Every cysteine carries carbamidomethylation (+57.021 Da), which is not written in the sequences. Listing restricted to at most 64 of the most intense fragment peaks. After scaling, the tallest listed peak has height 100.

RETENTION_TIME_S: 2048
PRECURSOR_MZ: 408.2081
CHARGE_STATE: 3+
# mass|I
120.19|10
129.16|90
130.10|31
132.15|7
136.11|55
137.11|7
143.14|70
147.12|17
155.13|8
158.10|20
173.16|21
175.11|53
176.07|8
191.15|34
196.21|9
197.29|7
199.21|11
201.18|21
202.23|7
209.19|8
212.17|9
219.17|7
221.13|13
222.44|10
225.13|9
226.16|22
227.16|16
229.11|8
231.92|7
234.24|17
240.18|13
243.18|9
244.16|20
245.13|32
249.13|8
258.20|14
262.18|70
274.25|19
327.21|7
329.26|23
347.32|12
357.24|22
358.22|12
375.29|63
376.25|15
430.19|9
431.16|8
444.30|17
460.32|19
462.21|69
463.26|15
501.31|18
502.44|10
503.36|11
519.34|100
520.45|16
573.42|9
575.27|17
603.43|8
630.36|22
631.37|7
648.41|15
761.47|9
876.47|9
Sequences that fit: {"SMKDIEGSLSR": "secure"}
Mods: none; Monoisotopic mass: 1221.6023 Da; Residues the ladder does not order: S1-M2, G7-S8
Annotated peaks:
y5 519.34
y2 262.18
b4 or y4 462.21
y3 375.29
y1 175.11
a2 191.15
y2-NH3 245.13
y3-H2O 357.24
y6-H2O 630.36
y1-NH3 158.10
y2-H2O 244.16
y5-H2O 501.31
y4-H2O 444.30
b5 575.27
y5 isotope 520.45
y6 648.41
y3 isotope 376.25
b3 347.32
y8 876.47
y7 761.47
y6-H2O isotope 631.37
b2 219.17

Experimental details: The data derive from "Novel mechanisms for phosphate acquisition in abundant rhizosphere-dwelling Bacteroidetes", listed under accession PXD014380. The origin of the sample is Flavobacterium sp. 316. Cultures in Minimal A medium (glucose) with 1.4 mM or 50 µM KH2PO4, harvested mid-exponential (~18 h); tryptic peptides, nanoLC reversed phase C18 (PepMap), Orbitrap Fusion, HCD with ion trap MS2, label-free quantification (MaxQuant). Sample conditions: strain: DSM2064 (UW101); treatment: phosphate replete; dose: 1.4 mM KH2PO4; medium: Minimal A medium with glucose. The peptides come from proteins digested with trypsin. Instrument: Orbitrap Fusion ETD. MS2 resolution: low (0.5 m/z tolerance).